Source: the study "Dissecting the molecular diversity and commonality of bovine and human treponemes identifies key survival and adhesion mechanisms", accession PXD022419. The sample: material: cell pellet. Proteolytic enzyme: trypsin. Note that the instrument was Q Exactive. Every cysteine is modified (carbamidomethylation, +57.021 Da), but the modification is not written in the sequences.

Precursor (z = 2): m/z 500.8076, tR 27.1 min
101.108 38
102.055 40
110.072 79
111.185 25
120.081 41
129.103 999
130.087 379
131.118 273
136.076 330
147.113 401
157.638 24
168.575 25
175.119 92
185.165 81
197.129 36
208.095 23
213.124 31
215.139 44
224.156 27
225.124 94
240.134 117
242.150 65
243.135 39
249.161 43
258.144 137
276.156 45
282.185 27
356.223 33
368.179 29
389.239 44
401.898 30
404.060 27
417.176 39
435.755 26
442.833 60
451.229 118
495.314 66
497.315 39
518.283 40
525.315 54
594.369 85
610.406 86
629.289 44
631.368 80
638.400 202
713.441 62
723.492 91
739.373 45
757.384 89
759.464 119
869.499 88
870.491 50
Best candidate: LQKIELEK [0.99]
Mods: none; Calculated monoisotopic mass: 999.5964 Da; Matched intensity: 49%; Backbone bonds with an ion: 6 of 7; From protein: Valine--tRNA ligase (valS, A0A0B7H1N8); Location: 5-12; Residues the ladder does not order: L1-Q2
Peaks accounted for: y1-H2O at 129.103 | y1 at 147.113 | y1-NH3 at 130.087 | y2-H2O at 258.144 | y6 at 759.464 | b2-NH3 at 225.124 | y5 at 631.368 | b2 at 242.150 | y7-NH3 at 870.491 | y2 at 276.156 | y3 at 389.239 | y4 at 518.283 | Imm-E at 102.055 | Imm-K at 101.108 | y7-NH3++ at 435.755